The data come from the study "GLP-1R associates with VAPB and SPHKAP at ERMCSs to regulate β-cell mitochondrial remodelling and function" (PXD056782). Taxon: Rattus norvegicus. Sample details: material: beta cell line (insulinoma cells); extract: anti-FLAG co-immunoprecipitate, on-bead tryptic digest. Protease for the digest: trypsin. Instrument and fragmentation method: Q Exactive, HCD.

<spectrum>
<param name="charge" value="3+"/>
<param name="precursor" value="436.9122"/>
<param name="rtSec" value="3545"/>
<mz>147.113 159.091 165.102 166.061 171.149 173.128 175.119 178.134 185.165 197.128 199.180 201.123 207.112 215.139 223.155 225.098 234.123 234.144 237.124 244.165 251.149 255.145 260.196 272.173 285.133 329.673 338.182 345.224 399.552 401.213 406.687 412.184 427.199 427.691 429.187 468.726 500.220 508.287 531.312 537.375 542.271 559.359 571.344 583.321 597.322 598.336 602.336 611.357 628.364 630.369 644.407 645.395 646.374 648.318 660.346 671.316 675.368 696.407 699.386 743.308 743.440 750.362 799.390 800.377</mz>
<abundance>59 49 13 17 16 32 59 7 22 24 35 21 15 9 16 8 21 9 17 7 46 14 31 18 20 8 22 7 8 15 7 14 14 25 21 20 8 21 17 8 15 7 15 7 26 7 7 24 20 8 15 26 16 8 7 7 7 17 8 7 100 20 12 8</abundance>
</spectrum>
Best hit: LHSFQHWLIK
Probability correct: 0.99
Competing matches: none
Molecular formula: C64H93N17O13
Share of listed intensity explained: 24%
Bonds covered: 6 of 9
Matched peaks:
- y1, 147.113
- y2, 260.196
- y4, 559.359
- b2, 251.149
- b3, 338.182
- b6, 750.362
- b7++, 468.726
- b4-H2O++, 234.123
- a2, 223.155
- W immonium, 159.091